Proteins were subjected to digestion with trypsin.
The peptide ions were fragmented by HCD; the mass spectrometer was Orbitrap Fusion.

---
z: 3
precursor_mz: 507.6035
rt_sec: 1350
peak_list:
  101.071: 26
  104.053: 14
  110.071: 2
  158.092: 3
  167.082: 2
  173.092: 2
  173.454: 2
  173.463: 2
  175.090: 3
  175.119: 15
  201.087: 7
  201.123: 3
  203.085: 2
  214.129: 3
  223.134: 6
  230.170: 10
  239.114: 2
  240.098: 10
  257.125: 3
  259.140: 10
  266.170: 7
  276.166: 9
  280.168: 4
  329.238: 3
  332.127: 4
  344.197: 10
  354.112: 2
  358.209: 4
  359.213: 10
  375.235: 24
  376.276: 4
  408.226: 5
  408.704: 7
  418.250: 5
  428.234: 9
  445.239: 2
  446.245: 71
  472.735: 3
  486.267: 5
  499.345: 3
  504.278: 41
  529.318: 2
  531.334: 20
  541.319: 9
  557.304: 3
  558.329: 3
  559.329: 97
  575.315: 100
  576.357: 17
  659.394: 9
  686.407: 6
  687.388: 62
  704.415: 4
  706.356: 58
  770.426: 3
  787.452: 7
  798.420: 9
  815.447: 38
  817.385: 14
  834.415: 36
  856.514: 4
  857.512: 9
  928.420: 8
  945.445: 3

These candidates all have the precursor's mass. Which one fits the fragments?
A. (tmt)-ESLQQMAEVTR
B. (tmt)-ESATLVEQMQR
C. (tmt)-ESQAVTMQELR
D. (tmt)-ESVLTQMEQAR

It is A, (tmt)-ESLQQMAEVTR.

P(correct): 99%
Explained peaks:
immonium Q: 101.071
immonium M: 104.053
y1-NH3: 158.092
internal-AE-CO: 173.092
internal-MA-CO: 175.090
y1: 175.119
internal-AE: 201.087
internal-SL: 201.123
internal-MA: 203.085
cleaved tag: 230.170
internal-QQ: 257.125
y2-NH3: 259.140
y2: 276.166
internal-MAE: 332.127
y3-NH3: 358.209
b1: 359.213
y3: 375.235
y7-H2O²⁺: 408.704
a2: 418.250
b2-H2O: 428.234
b2: 446.245
y8-H2O²⁺: 472.735
y4-H2O: 486.267
y4: 504.278
a3: 531.334
b3-H2O: 541.319
y5-H2O: 557.304
b3: 559.329
y5: 575.315
a4: 659.394
b4: 687.388
y6: 706.356
a5: 787.452
b5-NH3: 798.420
b5: 815.447
y7-NH3: 817.385
y7: 834.415
y8-NH3: 945.445